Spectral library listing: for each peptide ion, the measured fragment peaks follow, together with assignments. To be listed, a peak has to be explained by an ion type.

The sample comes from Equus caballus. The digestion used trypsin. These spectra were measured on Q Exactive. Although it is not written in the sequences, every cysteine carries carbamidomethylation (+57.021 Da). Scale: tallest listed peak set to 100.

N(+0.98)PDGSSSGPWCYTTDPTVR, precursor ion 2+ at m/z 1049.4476
136.076 5 imm(Y)
159.092 2 imm(W)
175.119 12 y1
185.092 9 a2
195.077 4 b2-H2O
213.087 12 b2
270.109 7 int. PDG
284.140 4 int. PW
310.103 6 b3-H2O
328.114 7 b3
357.141 5 a4
385.137 4 b4
444.172 5 a5
454.157 5 b5-H2O
454.278 4 y4-H2O
455.261 3 y4-NH3
472.168 7 b5
472.288 100 y4
587.314 3 y5
688.361 3 y6
789.412 10 y7
952.475 10 y8
1112.506 9 y9
1395.639 10 y11
1452.663 10 y12
1539.696 7 y13
1626.715 4 y14
Estimated probability: 0.95

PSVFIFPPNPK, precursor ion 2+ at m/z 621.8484
130.086 2 y1-NH3
147.113 6 y1
157.097 32 a2
159.113 4 int. SV-CO
167.082 65 b2-H2O
185.092 59 b2
187.108 3 int. SV
195.113 4 int. PP
212.103 8 int. PN
217.134 11 int. FP-CO
219.149 6 int. VF-CO
226.155 10 y2-H2O
233.165 11 int. FI-CO
244.166 26 y2
245.129 11 int. FP
247.144 10 int. VF
261.160 11 int. FI
266.150 38 b3-H2O
284.161 25 b3
309.156 32 int. PPN
334.176 6 int. SVF
341.182 5 y3-NH3
358.209 8 y3
403.234 15 a4
413.218 4 b4-H2O
431.229 12 b4
438.235 4 y4-NH3
455.261 16 y4
456.224 7 int. FPPN
535.288 8 y5-NH3
552.314 100 y5
699.383 17 y6
812.464 6 y7
959.533 11 y8
Estimated probability: 0.99

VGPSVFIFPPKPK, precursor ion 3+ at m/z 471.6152
130.087 7 y1-NH3
147.113 10 y1
155.082 15 int. GP
157.097 22 b2
167.082 19 int. PS-H2O
185.092 17 int. PS
187.108 5 int. SV
195.113 4 int. PP
217.134 14 int. FP-CO
219.149 7 int. VF-CO
224.103 18 int. GPS-H2O
226.155 74 a3
233.165 13 int. FI-CO
242.113 10 int. GPS
244.166 65 y2
245.129 12 int. FP
247.144 10 int. VF
261.160 11 int. FI
266.150 19 int. PSV-H2O
284.161 14 int. PSV
313.186 8 a4
316.165 4 int. SVF-H2O
323.174 13 b4-H2O
323.208 56 int. PPK
334.176 5 int. SVF
341.183 5 b4
372.261 7 y3
422.240 5 b5-H2O
431.228 15 int. PSVF
469.313 31 y4
544.313 4 int. PSVFI
566.366 100 y5
569.309 6 b6-H2O
587.319 5 b6
713.434 18 y6
826.515 6 y7
973.585 12 y8
Estimated probability: 0.99